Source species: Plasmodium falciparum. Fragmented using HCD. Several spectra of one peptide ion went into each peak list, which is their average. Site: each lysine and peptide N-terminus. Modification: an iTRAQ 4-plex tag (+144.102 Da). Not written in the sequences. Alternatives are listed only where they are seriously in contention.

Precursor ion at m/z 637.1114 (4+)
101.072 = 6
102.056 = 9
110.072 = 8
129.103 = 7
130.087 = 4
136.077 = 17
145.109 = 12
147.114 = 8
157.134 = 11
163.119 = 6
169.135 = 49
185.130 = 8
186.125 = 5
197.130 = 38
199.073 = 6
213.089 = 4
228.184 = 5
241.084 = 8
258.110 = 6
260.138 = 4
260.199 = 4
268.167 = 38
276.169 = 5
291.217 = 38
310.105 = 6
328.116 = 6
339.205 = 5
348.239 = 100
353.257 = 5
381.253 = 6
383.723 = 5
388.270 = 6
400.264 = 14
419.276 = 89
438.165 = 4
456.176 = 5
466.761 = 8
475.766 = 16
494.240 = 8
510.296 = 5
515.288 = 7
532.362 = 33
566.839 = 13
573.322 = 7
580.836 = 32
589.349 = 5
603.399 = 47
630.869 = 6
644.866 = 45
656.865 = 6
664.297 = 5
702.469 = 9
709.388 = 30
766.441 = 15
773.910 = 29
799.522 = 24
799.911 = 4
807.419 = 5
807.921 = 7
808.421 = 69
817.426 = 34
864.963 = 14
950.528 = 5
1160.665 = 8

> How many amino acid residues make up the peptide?
20 residues long.

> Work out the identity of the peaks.
imm Q at 101.072, imm E at 102.056, imm Y at 136.077, intact tag at 145.109, internal AL-CO at 157.134, internal PV-CO at 169.135, internal AL at 185.130, internal PV at 197.130, internal QE at 258.110, internal PVA at 268.167, y1+ at 291.217, internal PIQ at 339.205, y2+ at 348.239, internal IPVA at 381.253, b4++ at 383.723, y7++ at 400.264, y3+ at 419.276, b6-H2O++ at 466.761, b6++ at 475.766, b3+ at 494.240, b7-H2O++ at 515.288, y4+ at 532.362, b8++ at 580.836, y5+ at 603.399, b9++ at 644.866, y6+ at 702.469, b10++ at 709.388, b4+ at 766.441, b11++ at 773.910, y7+ at 799.522, b12-H2O++ at 808.421, b12++ at 817.426, b13-H2O++ at 864.963, b6+ at 950.528, b8+ at 1160.665

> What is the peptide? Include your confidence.
1) GYEKPSPIQEESIPVALAGK [high, 99%]

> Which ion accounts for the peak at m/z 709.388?
m/z 709.388 is due to b10++, that is, the first 10 residues (GYEKPSPIQE), charge 2+.

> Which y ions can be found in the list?
y1, y2, y3, y4, y5, y6 and y7.

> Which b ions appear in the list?
b3, b4, b6, b8, b9, b10, b11 and b12.